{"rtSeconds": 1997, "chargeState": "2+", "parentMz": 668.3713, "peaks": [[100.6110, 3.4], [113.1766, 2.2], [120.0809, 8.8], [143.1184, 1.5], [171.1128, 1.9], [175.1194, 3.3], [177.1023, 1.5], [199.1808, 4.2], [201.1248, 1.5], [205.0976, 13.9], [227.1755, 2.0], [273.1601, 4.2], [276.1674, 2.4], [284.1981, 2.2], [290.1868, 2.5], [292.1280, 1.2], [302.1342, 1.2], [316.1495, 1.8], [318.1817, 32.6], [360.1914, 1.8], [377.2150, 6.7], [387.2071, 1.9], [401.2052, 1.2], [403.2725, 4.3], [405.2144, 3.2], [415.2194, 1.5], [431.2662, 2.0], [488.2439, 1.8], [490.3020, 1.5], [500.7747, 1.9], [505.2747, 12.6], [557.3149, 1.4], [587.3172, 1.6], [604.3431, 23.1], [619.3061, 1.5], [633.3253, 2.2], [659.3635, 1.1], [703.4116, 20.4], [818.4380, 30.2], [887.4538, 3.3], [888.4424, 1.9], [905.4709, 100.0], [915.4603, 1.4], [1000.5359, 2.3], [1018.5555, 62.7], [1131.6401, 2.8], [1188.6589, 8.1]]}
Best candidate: FGILSDVVQTTR [99%]
Formula: C59H98N16O19
Precursor mass error: +6.5 ppm
Matched intensity: 95%
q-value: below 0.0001
Species: Methanococcus maripaludis
Measured neutral mass: 1334.728 Da
Order not fixed by the main ion series: none
Explained peaks: {"Imm-F": 120.08, "GI-CO internal": 143.12, "GI internal": 171.11, "y1": 175.12, "a2": 177.10, "IL-CO internal": 199.18, "LS internal": 201.12, "b2": 205.10, "IL internal": 227.18, "y2": 276.17, "GIL internal": 284.20, "a3": 290.19, "SDV internal": 302.13, "LSD internal": 316.15, "b3": 318.18, "y3-NH3": 360.19, "y3": 377.22, "y7-NH3(2+)": 401.21, "a4": 403.27, "LSDV internal": 415.22, "b4": 431.27, "y4-NH3": 488.24, "y9-H2O(2+)": 500.77, "y4": 505.27, "y10-H2O(2+)": 557.31, "y5-NH3": 587.32, "y5": 604.34, "b6": 633.33, "precursor-H2O(2+)": 659.36, "y6": 703.41, "y7": 818.44, "y8-H2O": 887.45, "y8-NH3": 888.44, "y8": 905.47, "y9-H2O": 1000.54, "y9": 1018.56, "y10": 1131.64, "y11": 1188.66}

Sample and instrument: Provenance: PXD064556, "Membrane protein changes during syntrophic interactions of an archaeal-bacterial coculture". The study covers Nitratidesulfovibrio vulgaris str. Hildenborough and Methanococcus maripaludis S2. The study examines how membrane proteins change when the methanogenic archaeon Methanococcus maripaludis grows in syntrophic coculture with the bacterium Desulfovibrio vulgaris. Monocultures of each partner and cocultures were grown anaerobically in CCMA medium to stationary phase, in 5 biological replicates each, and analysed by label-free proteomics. Conditions of this sample: treatment: monoculture; material: whole cells; medium: CCMA medium, anaerobic, 37 °C; time: stationary phase. Digestion: trypsin. Data were collected with HCD fragmentation on Orbitrap Exploris 480.